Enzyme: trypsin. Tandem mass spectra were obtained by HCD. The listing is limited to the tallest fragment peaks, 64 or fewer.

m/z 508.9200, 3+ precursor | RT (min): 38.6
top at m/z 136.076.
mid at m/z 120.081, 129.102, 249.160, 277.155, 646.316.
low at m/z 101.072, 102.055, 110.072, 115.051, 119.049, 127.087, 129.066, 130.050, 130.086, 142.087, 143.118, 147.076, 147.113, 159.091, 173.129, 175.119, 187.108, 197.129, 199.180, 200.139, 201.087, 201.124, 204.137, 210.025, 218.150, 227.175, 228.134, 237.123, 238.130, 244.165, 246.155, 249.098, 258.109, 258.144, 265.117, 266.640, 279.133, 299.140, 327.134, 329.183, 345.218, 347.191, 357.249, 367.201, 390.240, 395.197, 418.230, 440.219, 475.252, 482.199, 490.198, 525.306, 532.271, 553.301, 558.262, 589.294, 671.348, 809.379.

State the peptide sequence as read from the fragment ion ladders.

The precursor sits at m/z 508.9200 with charge 3+, so the neutral mass is 1523.738 Da.

y series, reading in from the C-terminus, initial value water plus a proton (19.018):
y1 147.113: +128.095 = K
y2 218.150: +71.037 = A
y3 347.191: +129.041 = E
y4 418.230: +71.039 = A
y5 475.252: +57.022 = G
y6 532.271: +57.019 = G
y7 589.294: +57.023 = G
y8 646.316: +57.022 = G
y9 809.379: +163.063 = Y
The last y ion falls 715.37 short of MH+, which corresponds to a gap (residues unknown)

Here is the b series, read from the N-terminus and starting from a proton (1.007):
b2 277.155: +276.148 = a gap that could be L/I + Y
b3 390.240: +113.085 = L/I
b4 553.301: +163.061 = Y

Given the precursor mass, the b ion at 553.301 and the y ion at 809.379 break bonds that are 163.07 apart: Y

Sequence with mass gaps: [gap 276.148]LYYYGGGGAEAK. Mass does not tell L from I, so L stands for either.

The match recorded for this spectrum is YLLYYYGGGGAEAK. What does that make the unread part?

276.148: YL, 276.147 by calculation
Total: 1523.730 Da calculated, 1523.738 Da from the precursor.

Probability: 0.90
Peak labels: int. GA-CO (101.072); imm(E) (102.055); int. GG (115.051); int. GA (129.066); y(1)-H2O (129.102); y(1)-NH3 (130.086); imm(Y) (136.076); y(1) (147.113); int. LL-CO (199.180); y(2)-H2O (200.139); int. AE (201.087); y(2)-NH3 (201.124); y(2) (218.150); int. LL (227.175); y(5)^2+ (238.130); a(2) (249.160); int. GAE (258.109); y(6)^2+ (266.640); b(2) (277.155); int. YY-CO (299.140); int. YY (327.134); y(3)-H2O (329.183); y(3) (347.191); b(3) (390.240); y(4) (418.230); int. LYY (440.219); y(5) (475.252); int. YYY (490.198); a(4) (525.306); y(6) (532.271); b(4) (553.301); y(7) (589.294); y(8) (646.316); y(9) (809.379)